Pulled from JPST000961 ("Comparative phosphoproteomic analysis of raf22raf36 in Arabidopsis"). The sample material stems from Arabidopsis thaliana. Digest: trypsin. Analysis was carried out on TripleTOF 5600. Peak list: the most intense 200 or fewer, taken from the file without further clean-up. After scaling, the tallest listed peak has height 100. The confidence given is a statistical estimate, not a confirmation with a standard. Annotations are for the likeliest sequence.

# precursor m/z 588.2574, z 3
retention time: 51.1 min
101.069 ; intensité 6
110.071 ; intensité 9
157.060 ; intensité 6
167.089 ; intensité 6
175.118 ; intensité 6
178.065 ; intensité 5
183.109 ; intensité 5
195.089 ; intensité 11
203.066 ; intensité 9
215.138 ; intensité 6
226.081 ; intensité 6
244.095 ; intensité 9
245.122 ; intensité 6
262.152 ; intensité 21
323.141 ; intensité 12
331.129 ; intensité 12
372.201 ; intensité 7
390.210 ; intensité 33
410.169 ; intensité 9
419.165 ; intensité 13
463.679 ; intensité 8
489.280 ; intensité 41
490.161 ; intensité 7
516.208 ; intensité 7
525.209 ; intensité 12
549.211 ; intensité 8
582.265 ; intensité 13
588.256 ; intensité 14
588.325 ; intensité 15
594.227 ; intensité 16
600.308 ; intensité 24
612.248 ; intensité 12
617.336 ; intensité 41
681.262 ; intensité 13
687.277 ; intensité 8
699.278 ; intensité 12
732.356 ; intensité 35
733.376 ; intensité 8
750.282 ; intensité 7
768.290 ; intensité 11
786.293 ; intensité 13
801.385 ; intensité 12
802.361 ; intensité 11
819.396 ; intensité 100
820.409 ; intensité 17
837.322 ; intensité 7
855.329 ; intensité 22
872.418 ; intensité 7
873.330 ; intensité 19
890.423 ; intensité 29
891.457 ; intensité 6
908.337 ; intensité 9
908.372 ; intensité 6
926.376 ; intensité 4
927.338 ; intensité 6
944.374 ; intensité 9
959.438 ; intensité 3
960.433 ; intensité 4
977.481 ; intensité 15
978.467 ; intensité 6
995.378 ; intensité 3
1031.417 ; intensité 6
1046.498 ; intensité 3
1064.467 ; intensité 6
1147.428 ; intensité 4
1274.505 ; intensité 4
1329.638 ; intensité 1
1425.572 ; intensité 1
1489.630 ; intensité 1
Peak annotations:
y1: 175.118
y2: 262.152
y3: 390.210
y4: 489.280
y5: 617.336
y6: 732.356
y7: 819.396
y8: 890.423
y9: 977.481
b2: 195.089
b3: 323.141
b5: 525.209
b6: 612.248
b7: 699.278
b8: 786.293
b9: 873.330
b10: 944.374
b11: 1031.417
b11 2+: 516.208
b13: 1274.505
b14 2+: 687.277
y2-NH3: 245.122
y3-H2O: 372.201
y5-NH3: 600.308
y7-H2O: 801.385
y7-NH3: 802.361
y8-H2O: 872.418
y9-H2O: 959.438
y9-NH3: 960.433
y10-H2O: 1046.498
b6-H2O: 594.227
b7-H2O: 681.262
b8-H2O: 768.290
b9-H2O: 855.329
b10-H2O: 926.376
b10-NH3: 927.338
b10-H2O 2+: 463.679
a2: 167.089
p-H2O 3+: 582.265
p 3+: 588.256
int. SD: 203.066
int. DQ: 244.095
int. QSD: 331.129
H immonium: 110.071
Assignment: GHQSDSSSSASDQVQSR [near certain]
Monoisotopic mass: 1761.7514 Da
Error: -0.6 ppm
Matched intensity: 80%
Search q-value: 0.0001
Measured neutral mass: 1761.750 Da
Order not fixed by the main ion series: G1-H2, S4-D5